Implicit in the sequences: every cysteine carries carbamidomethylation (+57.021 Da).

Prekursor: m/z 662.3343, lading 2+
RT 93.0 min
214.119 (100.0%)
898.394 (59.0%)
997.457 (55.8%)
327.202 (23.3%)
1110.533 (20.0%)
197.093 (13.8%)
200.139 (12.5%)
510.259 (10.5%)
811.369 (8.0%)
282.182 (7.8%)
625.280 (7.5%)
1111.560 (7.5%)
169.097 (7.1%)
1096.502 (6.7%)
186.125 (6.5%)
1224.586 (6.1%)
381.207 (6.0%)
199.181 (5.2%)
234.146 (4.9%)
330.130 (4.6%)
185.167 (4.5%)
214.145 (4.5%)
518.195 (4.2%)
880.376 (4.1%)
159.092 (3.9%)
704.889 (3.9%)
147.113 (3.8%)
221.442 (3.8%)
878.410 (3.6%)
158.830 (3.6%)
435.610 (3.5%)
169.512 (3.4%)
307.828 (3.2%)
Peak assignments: 147.113 (y1 +K); 234.146 (y2 +S); 381.207 (y3 +F); 510.259 (y4 +E); 625.280 (y5 +D); 811.369 (y6 +W); 898.394 (y7 +S); 997.457 (y8 +V); 1110.533 (y9 +I); 1224.586 (y10 +N); 214.119 (b2 +VN); 327.202 (b3 +I); 880.376 (y7-H2O); 197.093 (b2-NH3); 186.125 (a2); 159.092 (imm. W)
ID: VNIVSWDEFSK (prob. 99%)
Molecular formula: C61H90N14O19; Error: +2.6 ppm; Explained intensity: 79%; Cleavages seen: 10 of 10; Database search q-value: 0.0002; Source protein: Signal recognition particle 9 kDa protein (RvY_13285-1, A0A1D1VVX1); Precursor neutral mass: 1322.654 Da; Order not shown by the fragments: none

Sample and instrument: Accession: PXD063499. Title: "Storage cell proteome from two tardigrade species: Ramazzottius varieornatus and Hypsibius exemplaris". Organisms in this study: Ramazzottius varieornatus and Hypsibius exemplaris. Storage cells from 100 starved adults per replicate isolated in HBSS, filtered (35 µm), processed with iST kit (lysis, trypsin digestion); nanoLC C18 120 min gradient, Orbitrap Exploris 480 with FAIMS (CV -45/-60), DDA HCD. Conditions of this sample: material: storage cells; treatment: starved 48 h. Peptides were generated by digestion with trypsin. Fragment spectra were generated by HCD and measured on Orbitrap Exploris 480.